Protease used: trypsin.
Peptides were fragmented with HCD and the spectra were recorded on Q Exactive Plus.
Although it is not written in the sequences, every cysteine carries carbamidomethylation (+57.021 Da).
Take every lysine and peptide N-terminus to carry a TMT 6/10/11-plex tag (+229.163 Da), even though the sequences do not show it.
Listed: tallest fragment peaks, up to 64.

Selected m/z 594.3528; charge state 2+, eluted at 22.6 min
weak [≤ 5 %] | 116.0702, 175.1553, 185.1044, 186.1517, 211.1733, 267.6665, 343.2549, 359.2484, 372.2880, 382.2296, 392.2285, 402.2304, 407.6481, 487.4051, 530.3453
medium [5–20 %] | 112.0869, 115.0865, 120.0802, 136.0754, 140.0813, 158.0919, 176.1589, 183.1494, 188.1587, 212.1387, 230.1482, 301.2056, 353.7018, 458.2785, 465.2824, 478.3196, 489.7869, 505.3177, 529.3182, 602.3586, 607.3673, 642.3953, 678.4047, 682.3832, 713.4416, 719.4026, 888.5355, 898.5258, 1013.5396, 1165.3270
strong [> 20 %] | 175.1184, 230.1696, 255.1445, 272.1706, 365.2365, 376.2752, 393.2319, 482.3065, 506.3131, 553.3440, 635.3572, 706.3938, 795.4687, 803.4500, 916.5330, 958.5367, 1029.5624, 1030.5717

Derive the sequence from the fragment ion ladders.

With a charge of 2+, the precursor at m/z 594.3528 amounts to 1186.691 Da as a neutral molecule.

y fragments, read from the C-terminus, starting with one water and one proton (19.018):
y1 175.1184: +156.1006 = R
y2 272.1706: +97.0522 = P
y4 482.3065: +210.1359 = a gap (could be L/I + P, in either order)
y5 553.3440: +71.0375 = A
y6 682.3832: +129.0392 = E
y7 795.4687: +113.0855 = L/I
The gap from the last y ion to the whole peptide (MH+) is 392.23, which corresponds to Y with the terminal +229.16

b series read N-terminus first; origin at a proton (1.007):
b1 393.2319: +392.2246 = Y with the terminal +229.16
b2 506.3131: +113.0812 = L/I
b3 635.3572: +129.0441 = E
b4 706.3938: +71.0366 = A
b5 803.4500: +97.0562 = P
b6 916.5330: +113.0830 = L/I
End of the b ladder to MH+ - H2O: 253.15 = a gap (could be P + R, in either order)

The peptide comes out as YIEAPLPR, calculated mass 1186.691 Da. The ladders do not distinguish L from I.

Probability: 99%
Assignments:
112.09 → R-NH3 immonium
136.08 → Y immonium
158.09 → y1-NH3
175.12 → y1
230.17 → intact tag
255.14 → y2-NH3
272.17 → y2
365.24 → a1
393.23 → b1
465.28 → y4-NH3
478.32 → a2
482.31 → y4
506.31 → b2
553.34 → y5
607.37 → a3
635.36 → b3
682.38 → y6
706.39 → b4
795.47 → y7
803.45 → b5
888.54 → a6
898.53 → b6-H2O
916.53 → b6